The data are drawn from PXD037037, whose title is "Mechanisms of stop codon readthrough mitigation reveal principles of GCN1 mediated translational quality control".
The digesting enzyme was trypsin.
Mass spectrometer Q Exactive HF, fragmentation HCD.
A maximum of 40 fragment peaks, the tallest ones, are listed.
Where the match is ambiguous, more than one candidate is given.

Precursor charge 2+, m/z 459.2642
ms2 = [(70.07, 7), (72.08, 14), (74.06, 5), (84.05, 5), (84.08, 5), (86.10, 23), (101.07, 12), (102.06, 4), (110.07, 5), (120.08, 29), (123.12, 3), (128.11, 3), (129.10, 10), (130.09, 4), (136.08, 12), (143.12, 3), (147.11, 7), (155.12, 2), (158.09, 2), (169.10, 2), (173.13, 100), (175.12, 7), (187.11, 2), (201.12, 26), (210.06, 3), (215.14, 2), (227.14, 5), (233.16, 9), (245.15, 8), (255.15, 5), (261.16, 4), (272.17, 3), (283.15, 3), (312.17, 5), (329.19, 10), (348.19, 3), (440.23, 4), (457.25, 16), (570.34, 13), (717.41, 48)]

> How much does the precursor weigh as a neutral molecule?
Evaluating 2 × (m/z − 1.00728) gives 916.514 Da.

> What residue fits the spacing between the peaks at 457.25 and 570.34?
The match is leucine or isoleucine (L/I): gap 113.09, residue mass 113.08.

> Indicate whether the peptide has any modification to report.
No.

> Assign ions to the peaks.
175.12 = y1 +R, 272.17 = y2 +P, 329.19 = y3 +G, 457.25 = y4 +Q, 570.34 = y5 +L, 717.41 = y6 +F, 201.12 = b2 +TV, 348.19 = b3 +F, 158.09 = y1-NH3, 255.15 = y2-NH3, 312.17 = y3-NH3, 440.23 = y4-NH3, 74.06 = a1, 173.13 = a2, 233.16 = internal FL-CO, 261.16 = internal FL, 70.07 = imm P, 72.08 = imm V, 84.05 = imm Q-NH3, 86.10 = imm L/I, 101.07 = imm Q, 120.08 = imm F

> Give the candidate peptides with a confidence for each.
#1 TVFLQGPR [firm]

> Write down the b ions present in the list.
b2 and b3.

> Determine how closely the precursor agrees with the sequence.
The calculated m/z comes out at 459.2638, for an error of +0.9 ppm.

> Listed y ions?
y1, y2, y3, y4, y5 and y6.